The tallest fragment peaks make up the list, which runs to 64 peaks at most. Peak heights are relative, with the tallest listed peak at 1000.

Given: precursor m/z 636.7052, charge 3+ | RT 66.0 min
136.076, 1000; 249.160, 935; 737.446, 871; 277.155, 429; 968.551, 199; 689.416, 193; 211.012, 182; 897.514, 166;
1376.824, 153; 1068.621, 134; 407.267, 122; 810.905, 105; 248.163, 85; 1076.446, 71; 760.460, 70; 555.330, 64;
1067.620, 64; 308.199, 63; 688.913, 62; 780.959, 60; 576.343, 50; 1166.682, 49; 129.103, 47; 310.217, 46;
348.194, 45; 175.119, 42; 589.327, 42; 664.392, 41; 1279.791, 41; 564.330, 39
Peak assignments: 248.163 is y2, 576.343 is y6, 689.416 is y7, 760.460 is y8, 897.514 is y9, 968.551 is y10, 1067.620 is y11, 1166.682 is y12, 1279.791 is y13, 1376.824 is y14, 688.913 is y14²⁺, 737.446 is y15²⁺, 780.959 is y16²⁺, 277.155 is b2, 348.194 is b3, 129.103 is y1-H2O, 249.160 is a2, 308.199 is int PPL, 407.267 is int PPLV, 136.076 is immonium Y
Proposed peptides: {"YLASPPLVVAHALAGTVTK": "very high"}
Modified residues: none; Elemental formula: C89H146N22O24; Mass error: +3.0 ppm; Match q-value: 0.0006; Protein match: Aconitate hydratase (acnA, Q57FS8); Species: Brucella abortus; Neutral mass: 1907.094 Da; Peptide ends: one end was not made by the enzyme

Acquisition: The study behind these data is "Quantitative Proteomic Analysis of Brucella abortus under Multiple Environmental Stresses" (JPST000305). organism=Brucella abortus. The digestion used trypsin. Spectra from Q Exactive.